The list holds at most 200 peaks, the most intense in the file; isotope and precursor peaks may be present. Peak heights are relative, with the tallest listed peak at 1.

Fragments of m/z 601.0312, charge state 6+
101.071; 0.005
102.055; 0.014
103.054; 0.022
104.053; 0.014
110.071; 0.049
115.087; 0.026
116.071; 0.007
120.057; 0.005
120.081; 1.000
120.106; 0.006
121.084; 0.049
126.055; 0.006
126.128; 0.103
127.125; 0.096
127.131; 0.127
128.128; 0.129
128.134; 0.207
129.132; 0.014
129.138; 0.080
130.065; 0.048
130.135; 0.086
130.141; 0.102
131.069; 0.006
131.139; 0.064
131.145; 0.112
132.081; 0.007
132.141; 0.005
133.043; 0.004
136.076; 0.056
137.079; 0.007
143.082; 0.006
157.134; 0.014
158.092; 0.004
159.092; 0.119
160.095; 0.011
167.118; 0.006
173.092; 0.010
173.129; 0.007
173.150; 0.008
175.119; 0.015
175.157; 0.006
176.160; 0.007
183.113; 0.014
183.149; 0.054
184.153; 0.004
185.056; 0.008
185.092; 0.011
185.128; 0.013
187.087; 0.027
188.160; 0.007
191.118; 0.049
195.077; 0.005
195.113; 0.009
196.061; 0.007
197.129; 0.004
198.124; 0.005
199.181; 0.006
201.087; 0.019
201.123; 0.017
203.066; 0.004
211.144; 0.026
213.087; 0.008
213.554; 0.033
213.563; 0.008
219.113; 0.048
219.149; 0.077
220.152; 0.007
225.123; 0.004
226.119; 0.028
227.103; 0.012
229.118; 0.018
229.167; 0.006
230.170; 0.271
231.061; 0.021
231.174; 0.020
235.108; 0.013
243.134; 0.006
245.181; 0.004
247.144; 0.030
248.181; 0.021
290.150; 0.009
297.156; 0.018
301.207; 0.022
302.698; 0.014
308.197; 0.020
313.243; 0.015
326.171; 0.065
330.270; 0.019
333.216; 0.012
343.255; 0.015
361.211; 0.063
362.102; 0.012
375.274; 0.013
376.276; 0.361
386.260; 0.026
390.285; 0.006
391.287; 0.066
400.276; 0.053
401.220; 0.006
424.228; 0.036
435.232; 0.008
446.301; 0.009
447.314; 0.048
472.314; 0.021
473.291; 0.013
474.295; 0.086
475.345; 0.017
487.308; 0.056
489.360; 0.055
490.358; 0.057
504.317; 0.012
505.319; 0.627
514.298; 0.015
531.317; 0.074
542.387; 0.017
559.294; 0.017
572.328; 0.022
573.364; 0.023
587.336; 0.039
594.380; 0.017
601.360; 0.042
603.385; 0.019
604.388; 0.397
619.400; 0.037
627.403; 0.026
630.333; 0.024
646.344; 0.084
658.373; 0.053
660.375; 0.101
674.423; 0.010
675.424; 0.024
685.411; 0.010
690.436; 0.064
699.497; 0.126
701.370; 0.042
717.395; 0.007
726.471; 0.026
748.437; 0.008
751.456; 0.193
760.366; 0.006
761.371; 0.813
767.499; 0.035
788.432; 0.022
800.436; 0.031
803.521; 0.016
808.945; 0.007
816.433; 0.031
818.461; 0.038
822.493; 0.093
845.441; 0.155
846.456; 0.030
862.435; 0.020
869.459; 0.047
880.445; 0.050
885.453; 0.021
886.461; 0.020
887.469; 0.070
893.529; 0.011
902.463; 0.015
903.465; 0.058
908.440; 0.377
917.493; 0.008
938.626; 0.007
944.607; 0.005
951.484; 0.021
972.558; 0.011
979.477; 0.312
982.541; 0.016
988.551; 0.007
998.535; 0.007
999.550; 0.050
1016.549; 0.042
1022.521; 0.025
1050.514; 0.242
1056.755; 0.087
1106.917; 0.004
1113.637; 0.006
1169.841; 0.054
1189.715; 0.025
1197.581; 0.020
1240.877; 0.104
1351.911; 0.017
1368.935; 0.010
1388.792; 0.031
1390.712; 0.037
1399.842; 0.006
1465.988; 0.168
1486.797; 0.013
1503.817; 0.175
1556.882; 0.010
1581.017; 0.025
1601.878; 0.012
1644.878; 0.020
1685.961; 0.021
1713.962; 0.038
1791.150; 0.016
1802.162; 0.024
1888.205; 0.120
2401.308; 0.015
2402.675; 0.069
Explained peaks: 376.276 y1, 489.360 y2, 245.181 y2(2+), 699.497 y4, 1056.755 y5, 1169.841 y6, 1240.877 y7, 1368.935 y8, 1465.988 y9, 1581.017 y10, 1791.150 y12, 1888.205 y13, 944.607 y13(2+), 361.211 b1, 474.295 b2, 660.375 b3, 846.456 b4, 917.493 b5, 1388.792 b7, 1503.817 b8, 1713.962 b10, 1351.911 y8-NH3, 1486.797 b8-NH3, 333.216 a1, 446.301 a2, 818.461 a4, 1685.961 a10, 297.156 int PQA, 308.197 int PLP, 326.171 int DPL, 542.387 int AIK(+229.16), 587.336 int NK(+229.16)D, 658.373 int ANK(+229.16)D, 767.499 int PQAIK(+229.16), 101.071 Imm-Q, 104.053 Imm-M, 159.092 Imm-W, 230.170 cleaved tag, 126.128 reporter, 127.125 reporter, 127.131 reporter, 128.128 reporter, 128.134 reporter, 129.132 reporter, 129.138 reporter, 130.135 reporter, 130.141 reporter, 131.139 reporter, 131.145 reporter, 132.141 reporter isotope, 160.095 Imm-W isotope, 231.174 cleaved tag isotope
Call: (+229.16)-MIWWANK(+229.16)DPLPPLDPQAIK(+229.16)PILK(+229.16)
Assignment confidence: 0.99
Mods: a TMT 6/10/11-plex tag on the N-terminus, a TMT 6/10/11-plex tag on K7, a TMT 6/10/11-plex tag on K19 and a TMT 6/10/11-plex tag on K23; Molecular formula: C161[13C]16H282N34[15N]4O38S; Intensity explained: 33%; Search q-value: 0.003; Protein: Stalled ribosome sensor GCN1 (GCN1, Q92616); Protein positions: 2573-2595; Order not fixed by the main ion series: N6-K7, P9-L10, P12-L13, P20-I21

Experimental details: Source species: Homo sapiens. The sample: material: esophageal biopsy; multiplexed: Barrett's esophagus, paired adjacent normal and non-Barrett's control biopsies. enzyme=trypsin. Measured on Q Exactive HF-X. Charge deconvolution was applied to those fragments whose charge was readable.